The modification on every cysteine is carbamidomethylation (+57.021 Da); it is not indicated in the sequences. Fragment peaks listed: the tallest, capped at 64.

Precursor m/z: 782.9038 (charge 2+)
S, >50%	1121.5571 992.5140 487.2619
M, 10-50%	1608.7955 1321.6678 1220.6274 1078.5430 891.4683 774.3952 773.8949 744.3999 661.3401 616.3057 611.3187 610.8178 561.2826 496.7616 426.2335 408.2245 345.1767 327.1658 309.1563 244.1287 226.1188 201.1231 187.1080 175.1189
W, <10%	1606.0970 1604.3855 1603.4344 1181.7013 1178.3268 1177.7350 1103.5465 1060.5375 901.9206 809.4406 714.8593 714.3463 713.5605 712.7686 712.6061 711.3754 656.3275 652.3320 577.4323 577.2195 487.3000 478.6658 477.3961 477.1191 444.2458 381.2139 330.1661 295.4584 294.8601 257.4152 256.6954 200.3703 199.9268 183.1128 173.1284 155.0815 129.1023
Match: GSVTVETFKEPSQR (99%)
Modified residues: none
Monoisotopic mass: 1563.7893 Da
Mass error: +2.4 ppm
Matched intensity: 77%
Bond coverage: 9 of 13
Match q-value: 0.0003
Precursor neutral mass: 1563.793 Da
Order taken from the database: G1-V3, P11-Q13
Fragment matches: {"y4": 487.2619, "y9": 1121.5571, "y8": 992.5140, "y6": 744.3999, "b4-H2O": 327.1658, "y7": 891.4683, "y5": 616.3057, "b4": 345.1767, "y11^2+": 661.3401, "y10": 1220.6274, "b3-H2O": 226.1188, "b5-H2O": 426.2335, "internal VT": 201.1231, "b3": 244.1287, "y11": 1321.6678, "internal SV": 187.1080, "precursor-NH3^2+": 774.3952, "y10^2+ M+1": 611.3187, "precursor-H2O^2+": 773.8949, "y10^2+": 610.8178, "b10": 1078.5430, "y1": 175.1189, "y9^2+": 561.2826, "y8^2+": 496.7616, "internal VT-CO": 173.1284, "b5": 444.2458, "y9-H2O": 1103.5465, "internal TVE": 330.1661, "internal VT-H2O": 183.1128, "b7-H2O": 656.3275, "b10-H2O": 1060.5375, "y11-H2O^2+": 652.3320}

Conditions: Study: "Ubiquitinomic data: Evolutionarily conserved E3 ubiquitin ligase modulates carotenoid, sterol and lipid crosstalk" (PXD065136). The analysed material came from Phaffia rhodozyma. Sample conditions: strain: CBS 6938; material: cells; time: 12 h culture; extract: K-ε-GG ubiquitin remnant peptide enrichment. The digest was prepared with trypsin. Measured on Q Exactive HF-X (HCD).